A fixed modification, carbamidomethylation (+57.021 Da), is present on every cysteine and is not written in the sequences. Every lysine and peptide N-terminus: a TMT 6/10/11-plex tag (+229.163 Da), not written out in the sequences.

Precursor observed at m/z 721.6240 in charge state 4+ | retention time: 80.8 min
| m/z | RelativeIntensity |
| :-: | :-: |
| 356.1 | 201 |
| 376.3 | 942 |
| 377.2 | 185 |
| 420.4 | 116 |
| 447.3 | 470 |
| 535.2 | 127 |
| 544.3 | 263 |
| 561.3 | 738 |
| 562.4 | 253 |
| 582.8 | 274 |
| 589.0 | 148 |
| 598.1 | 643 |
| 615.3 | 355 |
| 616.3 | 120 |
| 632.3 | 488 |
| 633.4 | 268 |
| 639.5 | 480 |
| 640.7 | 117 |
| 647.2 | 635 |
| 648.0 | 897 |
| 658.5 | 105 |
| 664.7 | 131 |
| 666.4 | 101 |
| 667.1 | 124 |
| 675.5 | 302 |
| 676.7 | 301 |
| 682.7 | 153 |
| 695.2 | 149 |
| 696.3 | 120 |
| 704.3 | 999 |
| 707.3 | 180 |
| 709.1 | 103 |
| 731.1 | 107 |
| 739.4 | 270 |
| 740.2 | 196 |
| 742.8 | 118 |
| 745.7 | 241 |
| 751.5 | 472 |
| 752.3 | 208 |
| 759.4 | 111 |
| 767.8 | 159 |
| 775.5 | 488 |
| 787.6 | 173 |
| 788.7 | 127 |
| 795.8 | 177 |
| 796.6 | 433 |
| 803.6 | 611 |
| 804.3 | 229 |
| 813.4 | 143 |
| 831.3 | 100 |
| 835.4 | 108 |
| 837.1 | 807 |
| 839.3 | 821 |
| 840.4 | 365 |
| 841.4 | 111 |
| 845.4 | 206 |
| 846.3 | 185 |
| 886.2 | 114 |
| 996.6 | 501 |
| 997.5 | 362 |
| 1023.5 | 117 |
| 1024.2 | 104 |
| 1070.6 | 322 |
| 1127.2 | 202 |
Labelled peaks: 376.3 (y1 +K), 447.3 (y2 +A), 561.3 (y3 +N), 632.3 (y4 +A), 675.5 (y10^2+), 739.4 (y11^2+ +Q), 795.8 (y12^2+ +L), 845.4 (y13^2+ +V), 1023.5 (y16^2+ +PEE), 535.2 (b3 +YAA), 695.2 (b4 +C), 752.3 (b5 +G), 839.3 (b6 +S), 704.3 (b11^2+), 767.8 (b12^2+ +Q), 803.6 (b13^2+ +A), 996.6 (b16^2+ +EQE), 544.3 (y3-NH3), 377.2 (y1 isotope), 562.4 (y3 isotope), 633.4 (y4 isotope), 840.4 (b6 isotope)
Match: YAACGSPEEVLQAEQEFLANAK (confidence 0.99)
Modifications: only the fixed ones
Chemical formula: C121[13C]8H201N29[15N]2O41S
Calculated mass: 2882.4526 Da
Bonds covered: 14 of 21
From protein: 18S rRNA aminocarboxypropyltransferase (TSR3, Q9UJK0)
Organism: Homo sapiens
Observed mass: 2882.467 Da
Residues whose order the peaks leave open: Y1-A3, P7-E9, E14-E16, F17-L18

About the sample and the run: The sample was prepared from Homo sapiens. The sample: material: cells (streptavidin-enriched proximity-labeled proteins); genotype: doxycycline-inducible AT1R-APEX overexpression; extract: biotin-streptavidin enrichment; method: TMT multiplexed labeling, Orbitrap. Peptides were produced with trypsin as the protease. Peptides were fragmented with CID. Expect fragment mass errors of up to 0.5 m/z.